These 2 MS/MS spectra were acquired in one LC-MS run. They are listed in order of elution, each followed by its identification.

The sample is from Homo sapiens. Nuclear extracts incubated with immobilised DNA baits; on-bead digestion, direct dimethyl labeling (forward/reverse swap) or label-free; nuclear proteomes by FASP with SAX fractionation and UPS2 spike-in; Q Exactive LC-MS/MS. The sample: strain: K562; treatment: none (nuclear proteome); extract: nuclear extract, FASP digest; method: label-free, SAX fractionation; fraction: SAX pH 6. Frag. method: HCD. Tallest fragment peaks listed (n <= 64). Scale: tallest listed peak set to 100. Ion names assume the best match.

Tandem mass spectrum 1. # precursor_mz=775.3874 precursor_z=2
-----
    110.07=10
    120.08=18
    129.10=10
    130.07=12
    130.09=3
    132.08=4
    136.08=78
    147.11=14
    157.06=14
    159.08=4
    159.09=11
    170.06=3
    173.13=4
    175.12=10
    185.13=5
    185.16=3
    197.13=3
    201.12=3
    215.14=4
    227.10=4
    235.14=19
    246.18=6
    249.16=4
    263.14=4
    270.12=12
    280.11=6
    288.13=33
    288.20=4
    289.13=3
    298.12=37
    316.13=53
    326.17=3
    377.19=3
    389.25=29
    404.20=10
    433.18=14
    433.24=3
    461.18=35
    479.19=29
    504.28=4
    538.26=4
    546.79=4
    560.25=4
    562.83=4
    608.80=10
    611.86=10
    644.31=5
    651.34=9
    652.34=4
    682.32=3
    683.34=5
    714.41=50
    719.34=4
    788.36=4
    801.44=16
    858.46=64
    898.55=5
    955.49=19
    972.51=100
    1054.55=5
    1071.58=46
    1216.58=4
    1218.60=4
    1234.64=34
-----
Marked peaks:
m/z 972.51: y9+
m/z 136.08: imm(Y)
m/z 858.46: y8+
m/z 316.13: b2+
m/z 714.41: y6+
m/z 1071.58: y10+
m/z 298.12: b2-H2O+
m/z 461.18: b3-H2O+
m/z 1234.64: y11+
m/z 288.13: a2+
m/z 479.19: b3+
m/z 389.25: y3+
m/z 955.49: y9-NH3+
m/z 235.14: YV-CO internal
m/z 801.44: y7+
m/z 159.09: imm(W)
m/z 175.12: y1+
m/z 1054.55: y10-NH3+
m/z 504.28: y4+
m/z 288.20: y2+
m/z 560.25: b4-H2O+
m/z 263.14: YV internal
m/z 215.14: TL internal
m/z 326.17: PID internal
m/z 197.13: TL-H2O internal
First choice: EWYVNGSPIDTLR (confident)

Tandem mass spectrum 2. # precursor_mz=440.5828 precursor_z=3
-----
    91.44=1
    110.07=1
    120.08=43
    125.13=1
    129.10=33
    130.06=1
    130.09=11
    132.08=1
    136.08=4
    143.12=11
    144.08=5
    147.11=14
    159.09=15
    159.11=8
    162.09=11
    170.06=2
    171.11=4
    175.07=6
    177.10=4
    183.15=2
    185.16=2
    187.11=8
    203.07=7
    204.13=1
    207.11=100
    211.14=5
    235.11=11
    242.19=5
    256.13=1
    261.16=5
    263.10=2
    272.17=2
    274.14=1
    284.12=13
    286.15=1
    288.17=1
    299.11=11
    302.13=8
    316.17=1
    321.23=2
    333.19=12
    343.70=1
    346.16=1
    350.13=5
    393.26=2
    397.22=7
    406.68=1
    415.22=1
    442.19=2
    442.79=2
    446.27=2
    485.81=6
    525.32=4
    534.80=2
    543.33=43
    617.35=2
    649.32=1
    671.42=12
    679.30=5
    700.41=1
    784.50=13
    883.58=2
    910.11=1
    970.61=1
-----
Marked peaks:
m/z 207.11: a2+
m/z 120.08: imm(F)
m/z 543.33: y4+
m/z 129.10: y1-H2O+
m/z 159.09: imm(W)
m/z 147.11: y1+
m/z 284.12: DSV-H2O internal
m/z 784.50: y6+
m/z 671.42: y5+
m/z 333.19: y2+
m/z 235.11: b2+
m/z 130.09: y1-NH3+
m/z 187.11: SV internal
m/z 159.11: SV-CO internal
m/z 302.13: DSV internal
m/z 203.07: DS internal
m/z 397.22: PLW internal
m/z 175.07: DS-CO internal
m/z 485.81: y8++
m/z 350.13: b3+
m/z 211.14: PL internal
m/z 242.19: LK internal
m/z 525.32: y4-H2O+
m/z 263.10: FD internal
m/z 883.58: y7+
m/z 272.17: y4++
m/z 446.27: y3+
m/z 183.15: PL-CO internal
m/z 534.80: y9-NH3++
m/z 316.17: y2-NH3+
m/z 415.22: DSVL internal
m/z 970.61: y8+
m/z 649.32: b6+
First choice: SFDSVLKPLWK (confident)